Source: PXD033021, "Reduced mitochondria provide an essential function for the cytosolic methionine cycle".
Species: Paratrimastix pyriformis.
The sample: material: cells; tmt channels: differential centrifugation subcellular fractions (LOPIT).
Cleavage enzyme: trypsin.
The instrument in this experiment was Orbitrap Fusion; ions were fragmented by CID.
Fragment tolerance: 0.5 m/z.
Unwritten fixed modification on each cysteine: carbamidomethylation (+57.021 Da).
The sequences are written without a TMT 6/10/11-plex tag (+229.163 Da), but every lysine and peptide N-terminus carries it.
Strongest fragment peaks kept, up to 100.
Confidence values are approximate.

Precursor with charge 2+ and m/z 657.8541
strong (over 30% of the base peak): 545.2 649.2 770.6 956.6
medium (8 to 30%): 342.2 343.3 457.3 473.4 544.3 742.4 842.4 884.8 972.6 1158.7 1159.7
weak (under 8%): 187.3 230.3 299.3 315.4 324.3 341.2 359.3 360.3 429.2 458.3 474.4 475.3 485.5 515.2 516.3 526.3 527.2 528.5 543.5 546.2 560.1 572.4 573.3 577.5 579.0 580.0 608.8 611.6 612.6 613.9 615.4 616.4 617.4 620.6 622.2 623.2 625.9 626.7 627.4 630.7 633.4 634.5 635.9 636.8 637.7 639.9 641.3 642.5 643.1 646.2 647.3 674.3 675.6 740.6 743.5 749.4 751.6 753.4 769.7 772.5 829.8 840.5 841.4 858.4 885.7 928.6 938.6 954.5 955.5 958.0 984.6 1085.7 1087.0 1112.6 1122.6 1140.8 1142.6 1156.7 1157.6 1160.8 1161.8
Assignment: LNSPEWPSR
Confidence in the match: 0.99
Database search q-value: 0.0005 | From protein: Importin subunit beta-2 (PAPYR_4614, A0ABQ8UJC2) | Taxon: Paratrimastix pyriformis | Measured neutral mass: 1313.694 Da | Order not fixed by the main ion series: P7-S8
Labelled peaks: 359.3 [y3] | 545.2 [y4] | 858.4 [y7] | 972.6 [y8] | 457.3 [b2] | 544.3 [b3] | 641.3 [b4] | 770.6 [b5] | 956.6 [b6] | 1140.8 [b8] | 342.2 [y3-17] | 955.5 [y8-17] | 315.4 [a1] | 516.3 [a3] | 928.6 [a6] | 649.2 [precursor-18(2+)] | 360.3 [y3 M+1] | 458.3 [b2 M+1] | 546.2 [y4 M+1]